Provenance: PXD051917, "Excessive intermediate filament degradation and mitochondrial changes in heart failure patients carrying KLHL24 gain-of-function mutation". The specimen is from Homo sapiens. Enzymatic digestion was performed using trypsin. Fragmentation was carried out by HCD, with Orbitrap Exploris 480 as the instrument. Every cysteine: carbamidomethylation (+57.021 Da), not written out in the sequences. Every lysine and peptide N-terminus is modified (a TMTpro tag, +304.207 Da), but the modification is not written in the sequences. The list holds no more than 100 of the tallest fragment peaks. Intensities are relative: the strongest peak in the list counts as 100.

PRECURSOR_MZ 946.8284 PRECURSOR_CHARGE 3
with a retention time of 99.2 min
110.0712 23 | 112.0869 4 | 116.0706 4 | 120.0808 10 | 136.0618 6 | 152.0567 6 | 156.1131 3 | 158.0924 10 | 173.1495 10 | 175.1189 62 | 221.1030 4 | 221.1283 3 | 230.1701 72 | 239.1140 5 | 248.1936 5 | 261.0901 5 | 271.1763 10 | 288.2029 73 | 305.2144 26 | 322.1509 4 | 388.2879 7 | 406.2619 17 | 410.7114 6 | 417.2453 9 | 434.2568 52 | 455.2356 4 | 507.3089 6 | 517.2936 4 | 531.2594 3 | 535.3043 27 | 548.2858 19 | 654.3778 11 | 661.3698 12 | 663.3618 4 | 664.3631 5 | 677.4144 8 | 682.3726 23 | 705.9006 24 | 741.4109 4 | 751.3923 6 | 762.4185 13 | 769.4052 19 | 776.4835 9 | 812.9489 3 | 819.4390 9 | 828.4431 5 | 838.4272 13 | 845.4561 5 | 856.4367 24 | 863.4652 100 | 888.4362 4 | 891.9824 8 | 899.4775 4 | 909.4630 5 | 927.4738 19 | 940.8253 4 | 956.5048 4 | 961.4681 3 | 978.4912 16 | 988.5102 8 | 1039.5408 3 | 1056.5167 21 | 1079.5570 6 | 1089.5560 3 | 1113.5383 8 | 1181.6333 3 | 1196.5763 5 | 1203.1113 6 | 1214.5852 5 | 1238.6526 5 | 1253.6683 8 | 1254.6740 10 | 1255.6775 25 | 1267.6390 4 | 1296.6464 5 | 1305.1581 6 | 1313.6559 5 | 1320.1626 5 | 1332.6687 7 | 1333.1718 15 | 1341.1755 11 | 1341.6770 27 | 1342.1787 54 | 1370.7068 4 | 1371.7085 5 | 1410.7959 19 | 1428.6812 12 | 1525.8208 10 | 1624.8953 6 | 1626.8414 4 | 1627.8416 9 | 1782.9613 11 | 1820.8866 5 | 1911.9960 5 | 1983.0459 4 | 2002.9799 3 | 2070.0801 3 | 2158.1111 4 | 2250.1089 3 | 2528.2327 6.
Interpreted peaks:
  112.0869 imm(R-NH3)
  120.0808 imm(F)
  158.0924 y1-NH3+
  175.1189 y1+
  261.0901 int ME
  271.1763 y2-NH3+
  288.2029 y2+
  305.2144 intact tag
  406.2619 a1+
  417.2453 y3+
  434.2568 b1+
  507.3089 a2+
  517.2936 b2-H2O+
  531.2594 y4-NH3+
  535.3043 b2+
  548.2858 y4+
  654.3778 a3+
  661.3698 y5+
  663.3618 int DKD
  664.3631 b3-H2O+
  682.3726 b3+
  705.9006 y9++
  741.4109 a4+
  751.3923 b4-H2O+
  762.4185 y6+
  769.4052 b4+
  812.9489 y11++
  828.4431 a5+
  838.4272 b5-H2O+
  845.4561 y7-H2O+
  856.4367 b5+
  863.4652 y7+
  891.9824 y13++
  899.4775 a6+
  909.4630 b6-H2O+
  927.4738 b6+
  940.8253 p-H2O+++
  956.5048 y14++
  961.4681 y8-NH3+
  978.4912 y8+
  988.5102 b13++
  1056.5167 b7+
  1089.5560 b15++
  1113.5383 b8+
  1196.5763 b9-H2O+
  1203.1113 y19++
  1214.5852 b9+
  1313.6559 b10+
  1410.7959 y9+
  1428.6812 b11+
  1525.8208 y10+
  1624.8953 y11+
  1782.9613 y13+
  1911.9960 y14+
  1983.0459 y15+
  2070.0801 y16+
Proposed sequence: ETFSSAEGTVDKDTTIMELR
Probability correct: 99%
Modifications: only the fixed ones; Formula: C109[13C]14H202N26[15N]4O43S; Calculated monoisotopic mass: 2837.4614 Da; Matched intensity: 65%; Cleavages seen: 19 of 19; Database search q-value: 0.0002; Protein match: Transcriptional regulator ATRX (ATRX, P46100); Position in protein: 886-905; Protein's organism: Homo sapiens; Neutral mass: 2837.463 Da; Order not fixed by the main ion series: none